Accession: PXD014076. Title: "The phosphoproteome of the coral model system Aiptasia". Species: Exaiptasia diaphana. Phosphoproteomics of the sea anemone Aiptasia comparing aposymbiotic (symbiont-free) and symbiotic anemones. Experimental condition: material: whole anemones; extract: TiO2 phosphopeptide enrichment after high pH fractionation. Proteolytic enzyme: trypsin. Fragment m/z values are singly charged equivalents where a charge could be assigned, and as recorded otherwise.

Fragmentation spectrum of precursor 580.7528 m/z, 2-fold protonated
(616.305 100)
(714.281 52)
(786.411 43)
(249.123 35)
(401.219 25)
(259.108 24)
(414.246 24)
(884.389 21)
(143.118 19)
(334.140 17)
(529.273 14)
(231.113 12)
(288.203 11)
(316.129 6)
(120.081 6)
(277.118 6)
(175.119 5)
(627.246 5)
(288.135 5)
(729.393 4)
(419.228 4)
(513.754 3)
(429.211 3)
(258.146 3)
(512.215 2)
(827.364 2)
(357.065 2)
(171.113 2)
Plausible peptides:
  EFGISDGS[+79.9663]IR - 99%
Formula: C46H74N13O20P | Precursor error: -0.0 ppm | Explained intensity: 88% | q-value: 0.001 | Source protein: Phosphorylase b kinase regulatory subunit (A0A913XBP7) | Measured neutral mass: 1159.491 Da
Fragment ions: 120.081 (F immonium) | 143.118 (GI-CO internal) | 171.113 (GI internal) | 175.119 (y1) | 249.123 (a2) | 258.146 (GIS internal) | 259.108 (b2-H2O) | 277.118 (b2) | 288.203 (y2) | 316.129 (b3-H2O) | 334.140 (b3) | 414.246 (y4-H3PO4) | 429.211 (b4-H2O) | 529.273 (y5-H3PO4) | 616.305 (y6-H3PO4) | 627.246 (y5) | 714.281 (y6) | 729.393 (y7-H3PO4) | 786.411 (y8-H3PO4) | 827.364 (y7) | 884.389 (y8)